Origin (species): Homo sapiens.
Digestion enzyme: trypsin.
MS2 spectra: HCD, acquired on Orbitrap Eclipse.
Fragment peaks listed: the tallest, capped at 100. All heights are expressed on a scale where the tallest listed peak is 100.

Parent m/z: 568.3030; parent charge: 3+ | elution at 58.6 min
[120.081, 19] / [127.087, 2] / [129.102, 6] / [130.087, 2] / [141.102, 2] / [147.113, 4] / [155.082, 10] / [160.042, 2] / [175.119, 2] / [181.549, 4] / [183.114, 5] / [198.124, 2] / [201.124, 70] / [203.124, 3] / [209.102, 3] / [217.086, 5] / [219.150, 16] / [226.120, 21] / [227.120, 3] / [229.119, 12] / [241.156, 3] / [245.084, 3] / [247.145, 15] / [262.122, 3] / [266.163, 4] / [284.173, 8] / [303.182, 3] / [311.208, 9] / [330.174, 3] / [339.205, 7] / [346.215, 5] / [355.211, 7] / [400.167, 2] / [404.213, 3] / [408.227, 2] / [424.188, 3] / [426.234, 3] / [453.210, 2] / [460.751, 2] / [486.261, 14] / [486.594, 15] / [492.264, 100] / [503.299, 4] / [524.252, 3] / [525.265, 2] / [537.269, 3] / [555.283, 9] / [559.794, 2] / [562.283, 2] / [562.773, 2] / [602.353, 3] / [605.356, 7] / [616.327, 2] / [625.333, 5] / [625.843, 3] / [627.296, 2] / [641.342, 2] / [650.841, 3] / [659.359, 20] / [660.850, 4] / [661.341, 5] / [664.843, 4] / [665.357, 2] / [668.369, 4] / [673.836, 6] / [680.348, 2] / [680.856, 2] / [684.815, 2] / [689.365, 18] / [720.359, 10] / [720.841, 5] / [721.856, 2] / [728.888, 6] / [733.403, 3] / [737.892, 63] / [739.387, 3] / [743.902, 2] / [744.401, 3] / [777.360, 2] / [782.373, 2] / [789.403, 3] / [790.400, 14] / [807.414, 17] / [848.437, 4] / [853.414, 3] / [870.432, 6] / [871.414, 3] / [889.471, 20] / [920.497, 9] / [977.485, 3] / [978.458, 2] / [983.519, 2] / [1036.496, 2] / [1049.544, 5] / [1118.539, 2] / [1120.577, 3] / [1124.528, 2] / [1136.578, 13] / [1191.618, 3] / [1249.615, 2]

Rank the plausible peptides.
DLPGALSELSDLHAHK, 90%

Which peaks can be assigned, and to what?
m/z 147.113: y1
m/z 284.173: y2
m/z 355.211: y3
m/z 492.264: y4
m/z 605.356: y5
m/z 303.182: y5++
m/z 807.414: y7
m/z 404.213: y7++
m/z 920.497: y8
m/z 460.751: y8++
m/z 1049.544: y9
m/z 1136.578: y10
m/z 625.333: y11++
m/z 660.850: y12++
m/z 689.365: y13++
m/z 737.892: y14++
m/z 229.119: b2
m/z 983.519: b10
m/z 129.102: y1-H2O
m/z 130.087: y1-NH3
m/z 266.163: y2-H2O
m/z 789.403: y7-H2O
m/z 790.400: y7-NH3
m/z 559.794: y10-H2O++
m/z 616.327: y11-H2O++
m/z 680.348: y13-H2O++
m/z 680.856: y13-NH3++
m/z 728.888: y14-H2O++
m/z 201.124: a2
m/z 127.087: internal PG-CO
m/z 155.082: internal PG
m/z 209.102: internal HA
m/z 226.120: internal PGA
m/z 339.205: internal LPGA
m/z 426.234: internal PGALS
m/z 453.210: internal SDLH
m/z 555.283: internal PGALSE

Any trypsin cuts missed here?
Missed sites: 0.

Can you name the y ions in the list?
y1, y2, y3, y4, y5, y7, y8, y9, y10, y11, y12, y13 and y14.

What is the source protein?
Hemoglobin subunit alpha (HBA, P01966, Bos taurus), residues 76 to 91.